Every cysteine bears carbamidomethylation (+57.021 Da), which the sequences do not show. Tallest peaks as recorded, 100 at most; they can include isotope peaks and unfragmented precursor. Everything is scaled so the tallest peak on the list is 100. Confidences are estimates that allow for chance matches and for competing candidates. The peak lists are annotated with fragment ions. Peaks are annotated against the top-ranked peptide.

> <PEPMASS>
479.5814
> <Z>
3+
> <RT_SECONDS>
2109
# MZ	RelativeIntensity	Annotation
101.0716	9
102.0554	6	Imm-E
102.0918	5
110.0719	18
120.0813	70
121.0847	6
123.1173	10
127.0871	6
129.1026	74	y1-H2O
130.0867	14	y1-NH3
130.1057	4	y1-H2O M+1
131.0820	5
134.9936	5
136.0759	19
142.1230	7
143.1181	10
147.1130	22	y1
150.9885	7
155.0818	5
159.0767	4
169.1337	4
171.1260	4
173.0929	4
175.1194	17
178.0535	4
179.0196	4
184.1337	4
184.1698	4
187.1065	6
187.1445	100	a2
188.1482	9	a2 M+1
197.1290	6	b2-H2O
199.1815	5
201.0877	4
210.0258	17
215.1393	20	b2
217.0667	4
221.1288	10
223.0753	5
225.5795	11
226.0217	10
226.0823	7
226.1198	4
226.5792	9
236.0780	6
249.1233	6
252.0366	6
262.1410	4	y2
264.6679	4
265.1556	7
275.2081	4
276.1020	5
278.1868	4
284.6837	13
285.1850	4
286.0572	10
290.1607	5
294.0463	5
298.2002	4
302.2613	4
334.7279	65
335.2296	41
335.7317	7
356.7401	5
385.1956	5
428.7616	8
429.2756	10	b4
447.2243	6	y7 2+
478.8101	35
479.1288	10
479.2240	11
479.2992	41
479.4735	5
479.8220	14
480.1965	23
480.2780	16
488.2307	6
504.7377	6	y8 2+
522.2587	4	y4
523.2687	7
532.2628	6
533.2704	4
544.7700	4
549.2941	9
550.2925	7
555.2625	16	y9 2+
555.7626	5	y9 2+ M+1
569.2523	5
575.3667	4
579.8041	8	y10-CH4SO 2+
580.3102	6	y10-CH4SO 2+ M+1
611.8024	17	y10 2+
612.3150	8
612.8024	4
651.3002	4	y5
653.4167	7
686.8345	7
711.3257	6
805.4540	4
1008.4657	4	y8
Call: TILTDNKELM[Oxidation]DK
Posterior probability: 0.99
Also possible: none
Elemental formula: C60H105N15O23S | Monoisotopic mass: 1435.7228 Da | Error: -0.3 ppm | Backbone bonds with an ion: 8 of 11 | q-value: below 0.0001 | Source protein: FtsH protease (FTSH, D8LBE1) | Protein positions: 675-686 | Protein's organism: Ectocarpus siliculosus | Precursor neutral mass: 1435.722 Da

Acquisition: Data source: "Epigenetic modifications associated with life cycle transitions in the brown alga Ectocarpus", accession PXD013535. Sampled organism(s): Ectocarpus siliculosus. Sample conditions: strain: Ec32; material: histones from isolated nuclei; extract: acid-extracted histones, SDS-PAGE gel band, protease digest. The protease here was trypsin. Fragment spectra were generated by HCD and measured on Q Exactive HF-X.